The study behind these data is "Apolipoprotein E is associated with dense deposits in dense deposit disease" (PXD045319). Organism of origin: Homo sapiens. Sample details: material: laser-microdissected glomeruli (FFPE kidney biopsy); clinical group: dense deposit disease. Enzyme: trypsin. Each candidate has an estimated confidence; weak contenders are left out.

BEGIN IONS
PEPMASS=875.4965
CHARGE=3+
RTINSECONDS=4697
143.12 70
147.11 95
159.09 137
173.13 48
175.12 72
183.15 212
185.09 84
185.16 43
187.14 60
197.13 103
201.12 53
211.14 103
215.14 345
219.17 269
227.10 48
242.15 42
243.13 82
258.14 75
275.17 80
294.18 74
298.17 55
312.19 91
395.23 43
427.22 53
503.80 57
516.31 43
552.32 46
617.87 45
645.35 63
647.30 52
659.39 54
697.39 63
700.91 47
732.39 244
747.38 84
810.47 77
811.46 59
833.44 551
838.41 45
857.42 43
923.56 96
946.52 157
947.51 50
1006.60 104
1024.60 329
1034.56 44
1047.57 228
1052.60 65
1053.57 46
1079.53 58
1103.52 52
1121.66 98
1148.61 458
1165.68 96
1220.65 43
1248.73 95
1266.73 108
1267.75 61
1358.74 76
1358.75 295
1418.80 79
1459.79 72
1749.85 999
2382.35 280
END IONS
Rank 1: ELPSLEQK[+14.0157]LLTPITTLTSEQIQK
Confidence: 0.75
Could also be: ELPSLE[+14.0157]QKLLTPITTLTSEQIQK (0.10)
From protein: Collagen alpha-3(VI) chain (COL6A3, P12111); Species: Homo sapiens
Labelled peaks under the best match:
147.11: y1
275.17: y2
516.31: y4
645.35: y5
732.39: y6
833.44: y7
946.52: y8
1047.57: y9
1148.61: y10
1358.75: y12
1459.79: y13
2382.35: y21
243.13: b2
427.22: b4
1052.60: b9
1165.68: b10
1266.73: b11
258.14: y2-NH3
1248.73: b11-H2O
215.14: a2
312.19: a3
1024.60: a9
173.13: int. SL-CO
183.15: int. LP-CO
185.09: int. PS
201.12: int. SL
211.14: int. LP
242.15: int. QI
298.17: int. LPS